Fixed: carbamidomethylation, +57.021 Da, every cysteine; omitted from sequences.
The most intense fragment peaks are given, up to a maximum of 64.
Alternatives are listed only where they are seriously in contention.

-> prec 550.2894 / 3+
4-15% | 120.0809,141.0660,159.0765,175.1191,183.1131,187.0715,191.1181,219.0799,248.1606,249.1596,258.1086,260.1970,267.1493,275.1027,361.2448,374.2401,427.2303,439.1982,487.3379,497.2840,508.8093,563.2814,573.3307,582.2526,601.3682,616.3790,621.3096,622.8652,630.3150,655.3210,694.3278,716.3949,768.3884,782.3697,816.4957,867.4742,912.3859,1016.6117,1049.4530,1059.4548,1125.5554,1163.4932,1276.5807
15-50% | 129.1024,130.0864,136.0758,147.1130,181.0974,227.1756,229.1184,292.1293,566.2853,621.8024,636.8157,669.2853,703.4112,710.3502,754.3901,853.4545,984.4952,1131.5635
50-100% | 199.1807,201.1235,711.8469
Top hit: ADAM[Oxidation]VESLISEAIKR [0.90]
PTMs: oxidation on M4 | Formula: C69H121N19O25S | Calculated mass: 1647.8502 Da | Explained intensity: 11% | Bonds covered: 10 of 14 | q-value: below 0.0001 | Organism: Sulfurospirillum multivorans | Precursor neutral mass: 1647.846 Da
Fragment assignments:
y1	175.1191
y4	487.3379
y5	616.3790
y6	703.4112
y7	816.4957
y9	1016.6117
y9 2+	508.8093
y10 2+	573.3307
y11 2+	622.8652
b2	187.0715
b3	258.1086
a2	159.0765
Probable second peptide in the scan: LIYQFMHDNINLK, 3+, precursor 550.29. Ions: y1 147.1130, b2 227.1756, y2 260.1970, y3 374.2401, y5 601.3682, y6 716.3949, y7 853.4545, y8 984.4952, y9 1131.5635

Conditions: Organisms in this study: Sulfurospirillum multivorans and Sulfurospirillum cavolei NBRC 109482. Recorded for this sample: material: cells; extract: crude extract, short SDS gel cleanup. Protease for the digest: trypsin. Acquired on Orbitrap Fusion with HCD.